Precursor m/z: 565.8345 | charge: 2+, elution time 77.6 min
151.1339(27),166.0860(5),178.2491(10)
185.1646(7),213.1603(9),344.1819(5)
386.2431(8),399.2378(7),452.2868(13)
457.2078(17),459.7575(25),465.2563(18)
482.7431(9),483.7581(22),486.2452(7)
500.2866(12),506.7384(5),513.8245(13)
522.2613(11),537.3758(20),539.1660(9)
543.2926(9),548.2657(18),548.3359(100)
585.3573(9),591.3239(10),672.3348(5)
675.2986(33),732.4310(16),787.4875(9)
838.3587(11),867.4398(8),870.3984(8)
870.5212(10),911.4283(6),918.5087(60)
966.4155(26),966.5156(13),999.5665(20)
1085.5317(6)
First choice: VLWFKPVEL, confident, 99%
Modified residues: none
Chemical formula: C58H87N11O12
Monoisotopic mass: 1129.6536 Da
Precursor error: +0.8 ppm
Bond coverage: 5 of 8
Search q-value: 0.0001
Precursor neutral mass: 1129.654 Da
Order not fixed by the main ion series: V1-L2, K5-V7
Interpreted peaks:
ion	m/z
a2	185.1646
b2	213.1603
b3	399.2378
y7(2+)	459.7575
b8(2+)	500.2866
y5	585.3573
y6	732.4310
b7	870.5212
y7	918.5087
b8	999.5665
Probable second peptide in the scan: SPEDFVYQF/2 at m/z 566.25, with y1 166.0860, y3 457.2078, b6 675.2986, b7 838.3587, b8 966.4155

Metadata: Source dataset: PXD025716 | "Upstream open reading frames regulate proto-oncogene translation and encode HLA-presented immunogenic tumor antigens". Derived from Homo sapiens. Recorded for this sample: material: CD34-enriched hematopoietic progenitor cells from mobilized blood; clinical group: benign (no hematological malignancy); extract: HLA class I peptides (W6/32 immunoaffinity); method: nano-LC-MS/MS, Orbitrap Fusion Lumos, CID, positive. Protease treatment was omitted before the peptides were measured. Fragmentation was done with CID.